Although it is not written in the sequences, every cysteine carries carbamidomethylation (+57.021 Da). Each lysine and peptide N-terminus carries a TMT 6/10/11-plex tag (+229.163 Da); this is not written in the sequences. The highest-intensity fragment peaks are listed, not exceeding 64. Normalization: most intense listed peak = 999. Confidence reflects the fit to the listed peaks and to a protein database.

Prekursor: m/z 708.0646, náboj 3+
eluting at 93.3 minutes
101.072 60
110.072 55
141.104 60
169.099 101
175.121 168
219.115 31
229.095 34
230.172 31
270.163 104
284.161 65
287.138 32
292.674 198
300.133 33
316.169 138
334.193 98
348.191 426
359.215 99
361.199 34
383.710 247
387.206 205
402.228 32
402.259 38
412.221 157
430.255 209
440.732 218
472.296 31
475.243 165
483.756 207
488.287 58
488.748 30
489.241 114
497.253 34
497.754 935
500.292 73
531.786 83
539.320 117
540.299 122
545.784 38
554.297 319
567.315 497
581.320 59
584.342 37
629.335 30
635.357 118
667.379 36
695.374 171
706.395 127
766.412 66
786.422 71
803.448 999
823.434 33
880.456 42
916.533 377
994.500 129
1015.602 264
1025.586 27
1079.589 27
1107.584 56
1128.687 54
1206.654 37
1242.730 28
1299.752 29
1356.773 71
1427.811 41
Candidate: EAHQAGGNLVIPAFAIER
Confidence: 99%
Modifications: only the fixed ones; Molecular formula: C92[13C]4H153N26[15N]O27; Theoretical neutral mass: 2121.1534 Da; Explained intensity: 86%; Protein: Beta-lactamase domain protein (Dhaf_2788, B8FX93); Position in protein: 235-252; Organism: Desulfitobacterium hafniense
What each peak is: 803.448 (y7); 497.754 (b8 2+); 567.315 (b3); 348.191 (b4 2+); 916.533 (y8); 554.297 (b9 2+); 1015.602 (y9); 383.710 (b5 2+); 440.732 (b7 2+); 430.255 (b2); 387.206 (int PAFA); 695.374 (b4); 175.121 (y1); 412.221 (b6 2+); 316.169 (int PAF); 994.500 (b8); 706.395 (y6); 635.357 (y5); 539.320 (a3); 489.241 (b8-NH3 2+); 169.099 (int PA); 359.215 (b1); 500.292 (int PAFAI); 1356.773 (y13); 786.422 (y7-NH3); 766.412 (b5); 284.161 (b3 2+); 141.104 (int PA-CO); 101.072 (imm. Q); 488.287 (y4); 1107.584 (b9); 110.072 (imm. H); 1128.687 (y10); 880.456 (b7); 1427.811 (y14); 402.259 (a2); 545.784 (b9-NH3 2+); 1206.654 (b10); 667.379 (a4); 229.095 (int GGN); 823.434 (b6); 300.133 (int AGGN); 402.228 (y7 2+); 287.138 (y2-NH3); 230.172 (cleaved tag); 219.115 (int AF); 629.335 (int PAFAIE); 488.748 (b8-H2O 2+); 1299.752 (y12); 1242.730 (y11); 1079.589 (a9)

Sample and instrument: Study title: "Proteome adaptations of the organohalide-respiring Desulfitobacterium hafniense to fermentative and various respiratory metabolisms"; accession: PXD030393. The analysed material came from Desulfitobacterium hafniense DCB-2. Conditions of this sample: strain: DCB-2; material: cells; extract: OFF-Gel peptide fraction; fraction: 05. Digestion enzyme: trypsin. How were the spectra acquired? On Orbitrap Fusion Lumos, using HCD.